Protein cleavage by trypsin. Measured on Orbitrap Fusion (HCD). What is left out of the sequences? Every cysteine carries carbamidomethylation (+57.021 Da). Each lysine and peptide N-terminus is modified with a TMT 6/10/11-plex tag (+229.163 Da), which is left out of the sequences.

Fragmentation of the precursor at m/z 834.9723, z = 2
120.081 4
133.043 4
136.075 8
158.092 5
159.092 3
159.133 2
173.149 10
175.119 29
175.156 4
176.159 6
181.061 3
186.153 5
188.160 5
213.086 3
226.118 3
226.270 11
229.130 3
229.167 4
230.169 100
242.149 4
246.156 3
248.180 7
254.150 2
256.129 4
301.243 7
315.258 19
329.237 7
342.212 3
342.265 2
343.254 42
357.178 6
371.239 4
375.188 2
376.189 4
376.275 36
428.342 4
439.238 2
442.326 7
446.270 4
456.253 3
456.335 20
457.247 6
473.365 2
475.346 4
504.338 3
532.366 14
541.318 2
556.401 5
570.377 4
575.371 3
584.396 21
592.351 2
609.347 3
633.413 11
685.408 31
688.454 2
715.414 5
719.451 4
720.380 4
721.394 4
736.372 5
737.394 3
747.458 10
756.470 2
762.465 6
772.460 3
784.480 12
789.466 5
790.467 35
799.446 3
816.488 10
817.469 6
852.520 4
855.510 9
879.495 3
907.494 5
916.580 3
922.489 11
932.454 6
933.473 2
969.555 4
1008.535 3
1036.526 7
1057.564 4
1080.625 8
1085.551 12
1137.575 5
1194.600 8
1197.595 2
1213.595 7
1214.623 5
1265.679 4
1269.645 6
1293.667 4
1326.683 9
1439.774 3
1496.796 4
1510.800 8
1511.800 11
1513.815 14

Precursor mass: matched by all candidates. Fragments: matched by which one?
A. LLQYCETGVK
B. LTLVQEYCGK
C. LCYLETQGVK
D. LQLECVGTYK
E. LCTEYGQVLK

A - LLQYCETGVK. b and y ions matched in the spectrum: 18 for A, 4 for B, 8 for C, 6 for D and 4 for E.

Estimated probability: 99%
Assignments:
133.043 → imm C(cam)
136.075 → imm Y
230.169 → intact tag
315.258 → a(1)
343.254 → b(1)
376.275 → y(1)
428.342 → a(2)
456.335 → b(2)
475.346 → y(2)
532.366 → y(3)
556.401 → a(3)
584.396 → b(3)
633.413 → y(4)
747.458 → b(4)
762.465 → y(5)
879.495 → a(5)
907.494 → b(5)
922.489 → y(6)
1008.535 → a(6)
1036.526 → b(6)
1085.551 → y(7)
1137.575 → b(7)
1194.600 → b(8)
1213.595 → y(8)
1265.679 → a(9)
1293.667 → b(9)
1326.683 → y(9)